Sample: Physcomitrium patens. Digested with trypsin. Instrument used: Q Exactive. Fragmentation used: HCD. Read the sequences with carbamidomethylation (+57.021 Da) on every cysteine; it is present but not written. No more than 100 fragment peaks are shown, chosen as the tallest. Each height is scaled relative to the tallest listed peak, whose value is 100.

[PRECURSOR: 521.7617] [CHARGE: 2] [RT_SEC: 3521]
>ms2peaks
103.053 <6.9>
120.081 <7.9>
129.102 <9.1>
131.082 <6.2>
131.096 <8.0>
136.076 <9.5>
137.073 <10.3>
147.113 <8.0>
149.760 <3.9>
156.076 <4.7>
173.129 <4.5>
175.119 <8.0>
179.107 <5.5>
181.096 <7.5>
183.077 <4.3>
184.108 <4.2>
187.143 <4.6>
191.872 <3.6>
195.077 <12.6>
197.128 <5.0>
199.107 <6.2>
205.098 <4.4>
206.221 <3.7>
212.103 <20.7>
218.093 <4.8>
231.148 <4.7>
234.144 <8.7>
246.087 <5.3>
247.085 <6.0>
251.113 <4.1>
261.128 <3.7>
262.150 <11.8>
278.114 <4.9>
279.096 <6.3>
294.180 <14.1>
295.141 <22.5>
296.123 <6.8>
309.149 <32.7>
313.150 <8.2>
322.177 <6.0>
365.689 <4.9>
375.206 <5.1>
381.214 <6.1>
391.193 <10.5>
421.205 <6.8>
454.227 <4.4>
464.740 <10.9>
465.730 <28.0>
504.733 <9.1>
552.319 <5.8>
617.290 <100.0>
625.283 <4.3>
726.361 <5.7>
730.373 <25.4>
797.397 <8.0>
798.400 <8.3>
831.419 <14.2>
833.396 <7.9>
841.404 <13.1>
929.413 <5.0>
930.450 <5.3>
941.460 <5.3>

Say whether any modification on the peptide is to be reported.
Negative.

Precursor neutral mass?
The value is 1041.509 Da, the product of (m/z − 1.00728) and 2.

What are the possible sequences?
NPTLPEESR 99%

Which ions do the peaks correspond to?
y5 617.29, y5^2 309.15, y6 730.37, b3-H2O 295.14, b2 212.10, y7 831.42, b2-NH3 195.08, y2 262.15, y8^2 464.74, y3 391.19, b3 313.15, y1 175.12, internal PT-H2O 181.10, b3-NH3 296.12, internal PT 199.11, y6^2 365.69, a2 184.11

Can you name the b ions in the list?
b2 and b3.